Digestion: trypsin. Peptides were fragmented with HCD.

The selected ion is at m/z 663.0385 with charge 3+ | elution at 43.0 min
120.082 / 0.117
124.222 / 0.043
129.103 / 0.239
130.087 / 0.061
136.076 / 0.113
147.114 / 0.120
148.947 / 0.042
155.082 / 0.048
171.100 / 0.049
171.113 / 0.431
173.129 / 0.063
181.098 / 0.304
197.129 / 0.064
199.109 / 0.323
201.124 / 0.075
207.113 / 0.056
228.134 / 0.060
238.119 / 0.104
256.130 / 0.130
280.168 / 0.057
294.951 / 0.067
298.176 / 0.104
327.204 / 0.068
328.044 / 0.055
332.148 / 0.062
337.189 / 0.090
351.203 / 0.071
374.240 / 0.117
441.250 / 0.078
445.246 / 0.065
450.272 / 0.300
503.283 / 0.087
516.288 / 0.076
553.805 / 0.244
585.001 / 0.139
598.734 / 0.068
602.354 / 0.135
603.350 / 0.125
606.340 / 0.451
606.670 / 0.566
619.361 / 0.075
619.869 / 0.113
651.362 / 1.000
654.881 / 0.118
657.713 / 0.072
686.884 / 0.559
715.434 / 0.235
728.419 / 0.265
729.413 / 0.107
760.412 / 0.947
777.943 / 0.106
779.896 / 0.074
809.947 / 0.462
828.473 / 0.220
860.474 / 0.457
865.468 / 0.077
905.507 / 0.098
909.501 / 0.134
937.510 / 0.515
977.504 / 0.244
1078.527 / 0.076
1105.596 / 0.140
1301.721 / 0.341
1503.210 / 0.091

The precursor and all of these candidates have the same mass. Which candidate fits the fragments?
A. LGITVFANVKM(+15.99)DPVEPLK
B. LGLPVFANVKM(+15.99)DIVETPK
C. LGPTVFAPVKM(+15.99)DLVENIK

Answer: C, LGPTVFAPVKM(+15.99)DLVENIK.

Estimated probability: 0.99
Fragment matches:
120.082	immonium F
129.103	y1-H2O
130.087	y1-NH3
147.114	y1
155.082	internal GP
171.113	b2
173.129	internal TV-CO
181.098	internal PT-H2O
197.129	internal PV
199.109	internal PT
201.124	internal TV
228.134	internal NI
238.119	internal GPT-H2O
256.130	internal GPT
280.168	internal PTV-H2O
298.176	internal PTV
351.203	b4-H2O
374.240	y3
445.246	internal PTVF
450.272	b5-H2O
503.283	y4
602.354	y5
606.340	y16 3+
606.670	y16 3+ isotope
619.361	y11-CH4SO 2+
651.362	y11 2+
654.881	y12-CH4SO 2+
686.884	y12 2+
715.434	y6
728.419	y13-CH4SO 2+
760.412	y13 2+
809.947	y14 2+
828.473	y15-CH4SO 2+
860.474	y15 2+
905.507	y17-CH4SO 2+
937.510	y17 2+
977.504	y8
1105.596	y9
1301.721	y11